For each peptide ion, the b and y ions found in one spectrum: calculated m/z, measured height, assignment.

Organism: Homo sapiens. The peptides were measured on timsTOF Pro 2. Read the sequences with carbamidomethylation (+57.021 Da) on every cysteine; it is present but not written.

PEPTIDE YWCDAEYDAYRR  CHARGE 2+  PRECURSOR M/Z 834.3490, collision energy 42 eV
565.320 : 30.9% y4,
625.208 : 42.7% b4,
680.347 : 61.8% y5,
825.287 : 55.9% b6,
843.411 : 31.6% y6,
1043.490 : 19.1% y8,
1158.517 : 100.0% y9

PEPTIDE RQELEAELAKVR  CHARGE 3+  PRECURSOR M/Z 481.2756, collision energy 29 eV
293.705 : 42.8% y5^2,
358.227 : 65.8% y6^2,
364.190 : 65.8% b6^2,
402.282 : 41.8% y3,
414.210 : 39.8% b3,
473.319 : 62.7% y4,
527.294 : 39.3% b4,
586.404 : 100.0% y5,
656.336 : 42.8% b5,
715.446 : 40.3% y6,
727.373 : 52.1% b6,
786.483 : 28.1% y7,
856.416 : 27.5% b7,
915.526 : 31.6% y8,
969.500 : 35.7% b8,
1040.537 : 19.4% b9,
1157.652 : 11.2% y10,
1285.711 : 10.7% y11

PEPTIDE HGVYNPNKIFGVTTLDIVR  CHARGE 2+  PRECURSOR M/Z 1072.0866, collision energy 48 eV
387.271 : 60.0% y3,
571.262 : 100.0% b5,
716.430 : 87.8% y6,
817.478 : 77.8% y7,
910.453 : 20.0% b8,
916.546 : 64.5% y8,
973.568 : 63.3% y9,
1120.636 : 57.8% y10,
1170.605 : 25.6% b10

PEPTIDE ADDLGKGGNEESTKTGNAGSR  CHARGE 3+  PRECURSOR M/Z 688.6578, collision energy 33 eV
302.098 : 77.9% b3,
319.172 : 57.4% y3,
415.182 : 34.4% b4,
472.204 : 73.8% b5,
479.217 : 82.8% b10^2,
504.252 : 56.5% y5,
543.739 : 68.8% b11^2,
554.273 : 91.8% y11^2,
561.274 : 66.4% y6,
662.322 : 100.0% y7,
732.837 : 95.1% y15^2,
752.350 : 51.7% b15^2,
790.417 : 53.3% y8,
796.885 : 75.4% y16^2,
825.396 : 67.2% y17^2,
957.427 : 44.3% b10,
978.496 : 49.2% y10,
1086.470 : 59.0% b11,
1107.539 : 53.3% y11,
1173.502 : 16.4% b12,
1274.550 : 7.4% b13

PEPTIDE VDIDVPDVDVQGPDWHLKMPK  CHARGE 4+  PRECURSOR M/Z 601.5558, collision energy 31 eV
215.103 : 40.5% b2,
244.166 : 47.7% y2,
328.187 : 28.2% b3,
443.214 : 100.0% b4,
470.265 : 49.7% y7^2,
503.301 : 32.8% y4,
542.282 : 43.1% b5,
576.305 : 30.8% y9^2,
604.816 : 44.6% y10^2,
616.385 : 30.2% y5,
668.845 : 37.4% y11^2,
718.379 : 39.0% y12^2,
753.444 : 23.1% y6,
754.362 : 44.6% b7,
775.893 : 64.1% y13^2,
825.427 : 31.8% y14^2,
882.941 : 24.1% y15^2,
968.457 : 25.1% b9,
1054.550 : 17.9% y8,
1067.526 : 18.5% b10,
1151.603 : 26.7% y9,
1208.625 : 55.4% y10

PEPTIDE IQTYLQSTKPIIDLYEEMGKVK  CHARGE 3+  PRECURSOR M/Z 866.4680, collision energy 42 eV
242.150 : 62.5% b2,
343.198 : 47.3% b3,
431.298 : 31.0% y4,
506.261 : 28.8% b4,
532.293 : 42.9% b9^2,
562.338 : 23.9% y5,
580.819 : 35.3% b10^2,
606.302 : 48.4% y10^2,
637.361 : 39.1% b11^2,
662.844 : 35.3% y11^2,
691.381 : 47.8% y6,
747.404 : 81.5% b6,
751.417 : 49.5% b13^2,
820.423 : 23.9% y7,
834.436 : 50.0% b7,
926.000 : 56.0% y16^2,
983.487 : 62.0% y8,
990.030 : 48.9% y17^2,
1046.572 : 38.0% y18^2,
1063.578 : 26.6% b9,
1096.571 : 17.4% y9,
1128.103 : 27.7% y19^2,
1176.611 : 57.1% b20^2,
1178.627 : 100.0% y20^2,
1211.598 : 31.5% y10,
1226.146 : 67.4% b21^2,
1242.656 : 22.8% y21^2,
1324.682 : 20.7% y11,
1534.819 : 28.8% y13

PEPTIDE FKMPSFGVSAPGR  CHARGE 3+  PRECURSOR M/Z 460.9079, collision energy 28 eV
329.193 : 73.2% y3,
398.197 : 89.6% b7^2,
400.230 : 37.3% y4,
407.211 : 42.5% b3,
439.230 : 71.9% y9^2,
487.262 : 100.0% y5,
487.756 : 63.4% y10^2,
504.264 : 30.7% b4,
586.331 : 56.2% y6,
591.296 : 91.5% b5,
617.324 : 46.4% y12^2,
643.352 : 51.6% y7,
790.421 : 30.7% y8,
795.386 : 52.9% b7,
877.453 : 54.9% y9,
894.454 : 64.7% b8

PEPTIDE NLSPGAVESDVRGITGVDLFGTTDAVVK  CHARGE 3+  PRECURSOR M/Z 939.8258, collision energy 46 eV
228.134 : 100.0% b2,
315.166 : 100.0% b3,
395.719 : 61.5% y8^2,
412.219 : 81.5% b4,
416.287 : 37.7% y4,
469.241 : 53.9% b5,
469.253 : 37.7% y9^2,
531.314 : 6.9% y5,
540.278 : 90.8% b6,
583.309 : 54.6% y11^2,
632.361 : 50.8% y6,
639.346 : 66.9% b7,
733.409 : 83.1% y7,
790.430 : 62.3% y8,
874.981 : 86.1% y17^2,
924.515 : 67.7% y18^2,
937.499 : 29.2% y9,
940.989 : 60.0% b19^2,
1014.523 : 46.9% b20^2,
1025.544 : 67.7% y20^2,
1050.583 : 50.8% y10,
1090.066 : 97.7% y21^2,
1139.600 : 58.4% y22^2,
1165.610 : 48.5% y11,
1175.118 : 67.7% y23^2,
1203.629 : 35.4% y24^2,
1252.156 : 88.5% y25^2,
1264.678 : 15.4% y12,
1282.639 : 35.4% b13,
1295.672 : 77.7% y26^2,
1321.700 : 30.8% y13,
1352.214 : 17.7% y27^2

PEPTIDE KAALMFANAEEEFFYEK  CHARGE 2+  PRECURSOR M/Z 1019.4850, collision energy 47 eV
276.155 : 71.4% y2,
384.261 : 83.1% b4,
439.219 : 32.2% y3,
515.301 : 64.3% b5,
586.287 : 50.9% y4,
662.369 : 100.0% b6,
733.407 : 19.6% b7,
847.449 : 55.4% b8,
1047.529 : 62.5% b10,
1120.483 : 28.6% y8,
1191.521 : 40.2% y9,
1305.614 : 67.9% b12,
1376.600 : 34.8% y11,
1452.683 : 54.4% b13,
1523.669 : 53.6% y12,
1599.751 : 8.0% b14

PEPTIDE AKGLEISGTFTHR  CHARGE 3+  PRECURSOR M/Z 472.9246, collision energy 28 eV
306.689 : 35.5% b6^2,
312.178 : 30.5% y2,
370.245 : 15.8% b4,
378.716 : 75.4% b8^2,
403.201 : 46.8% y7^2,
413.226 : 57.1% y3,
429.240 : 36.9% b9^2,
499.287 : 15.8% b5,
524.265 : 46.3% y9^2,
560.294 : 100.0% y4,
609.317 : 42.8% y11^2,
612.372 : 25.1% b6,
661.342 : 25.6% y5,
673.365 : 34.0% y12^2,
699.404 : 36.9% b7,
718.363 : 29.1% y6,
756.425 : 36.0% b8,
805.395 : 36.0% y7,
857.473 : 57.1% b9,
918.479 : 31.5% y8,
1160.606 : 26.1% y10

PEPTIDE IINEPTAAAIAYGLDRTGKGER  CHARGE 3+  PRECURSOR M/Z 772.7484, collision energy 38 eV
227.175 : 3.3% b2,
341.218 : 22.1% b3,
470.261 : 25.7% b4,
647.347 : 23.2% y6,
661.844 : 14.8% y12^2,
668.361 : 12.0% b6,
718.386 : 24.6% y13^2,
739.398 : 19.7% b7,
753.905 : 23.5% y14^2,
789.423 : 26.2% y15^2,
803.448 : 16.1% y7,
824.942 : 15.0% y16^2,
875.466 : 17.2% y17^2,
923.992 : 100.0% y18^2,
988.513 : 25.4% y19^2,
1045.535 : 45.1% y20^2,
1071.563 : 17.5% b21^2,
1102.077 : 29.2% y21^2,
1251.644 : 10.1% y11

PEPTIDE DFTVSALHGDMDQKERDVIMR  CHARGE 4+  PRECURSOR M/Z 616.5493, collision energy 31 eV
263.103 : 49.7% b2,
364.150 : 53.6% b3,
395.224 : 62.6% y6^2,
518.312 : 25.2% y4,
523.792 : 44.5% y8^2,
587.822 : 79.3% y9^2,
633.339 : 30.3% y5,
645.277 : 31.0% b12^2,
710.855 : 64.5% y11^2,
734.372 : 100.0% b7,
768.369 : 53.6% y12^2,
796.880 : 50.3% y13^2,
865.409 : 63.9% y14^2,
921.951 : 46.5% y15^2,
1000.986 : 17.4% y17^2,
1050.520 : 32.3% y18^2